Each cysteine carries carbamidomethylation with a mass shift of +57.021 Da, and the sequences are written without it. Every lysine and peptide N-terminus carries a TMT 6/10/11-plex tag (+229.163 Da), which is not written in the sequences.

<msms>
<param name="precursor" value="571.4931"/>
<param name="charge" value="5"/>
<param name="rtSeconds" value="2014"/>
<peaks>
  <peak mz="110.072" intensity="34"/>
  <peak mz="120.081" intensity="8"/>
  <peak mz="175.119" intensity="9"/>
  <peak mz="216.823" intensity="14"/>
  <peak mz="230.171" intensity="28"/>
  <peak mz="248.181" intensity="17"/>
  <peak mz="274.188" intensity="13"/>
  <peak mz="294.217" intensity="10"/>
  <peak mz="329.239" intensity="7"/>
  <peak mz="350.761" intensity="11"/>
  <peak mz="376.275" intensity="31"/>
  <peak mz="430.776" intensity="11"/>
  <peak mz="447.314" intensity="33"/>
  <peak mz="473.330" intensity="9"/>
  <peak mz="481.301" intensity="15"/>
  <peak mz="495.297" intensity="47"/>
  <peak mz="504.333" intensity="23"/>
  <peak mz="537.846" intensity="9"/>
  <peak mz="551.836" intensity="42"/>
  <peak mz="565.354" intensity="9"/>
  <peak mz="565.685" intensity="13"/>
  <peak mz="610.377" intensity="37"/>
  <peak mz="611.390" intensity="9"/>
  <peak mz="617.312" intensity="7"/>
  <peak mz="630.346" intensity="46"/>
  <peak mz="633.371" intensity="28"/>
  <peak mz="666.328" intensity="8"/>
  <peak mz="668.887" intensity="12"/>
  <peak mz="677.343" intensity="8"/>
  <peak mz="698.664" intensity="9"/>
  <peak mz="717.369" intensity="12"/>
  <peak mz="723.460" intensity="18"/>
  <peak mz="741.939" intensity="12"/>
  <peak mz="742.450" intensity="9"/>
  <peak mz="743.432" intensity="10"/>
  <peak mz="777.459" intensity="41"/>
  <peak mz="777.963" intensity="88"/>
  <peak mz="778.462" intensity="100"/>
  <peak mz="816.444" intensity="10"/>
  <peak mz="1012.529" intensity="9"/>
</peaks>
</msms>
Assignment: VWDLNM(+15.99)EGRPVETHQVHEYLR (prob. 90%)
Modifications: oxidation on M6
Formula: C123[13C]4H194N35[15N]O37S
Calculated monoisotopic mass: 2852.4231 Da
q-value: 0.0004
From protein: Serine/threonine-protein phosphatase 2A 55 kDa regulatory subunit B (Ppp2r2d, A0A0G2JSQ0)
Position in protein: 316-336
Residues the ladder does not order: W2-D3, E7-Q15, H17-L20
Explained peaks:
630.35,b3
110.07,imm(H)
230.17,whole tag
717.37,y5
816.44,y6
743.43,b4
175.12,y1
666.33,y16+++
617.31,y15+++
329.24,b1

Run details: Origin (species): Rattus norvegicus. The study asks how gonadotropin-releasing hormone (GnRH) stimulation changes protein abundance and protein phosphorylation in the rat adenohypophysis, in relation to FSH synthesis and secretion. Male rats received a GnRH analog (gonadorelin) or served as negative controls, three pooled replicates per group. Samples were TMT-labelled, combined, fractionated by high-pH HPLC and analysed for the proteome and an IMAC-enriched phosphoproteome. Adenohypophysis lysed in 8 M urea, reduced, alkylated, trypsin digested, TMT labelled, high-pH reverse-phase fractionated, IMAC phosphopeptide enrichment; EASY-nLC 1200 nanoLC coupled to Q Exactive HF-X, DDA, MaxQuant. Recorded for this sample: material: adenohypophysis; multiplexed conditions: negative control and GnRH (gonadorelin) treated. The peptides result from digestion with trypsin. Fragmentation method: HCD.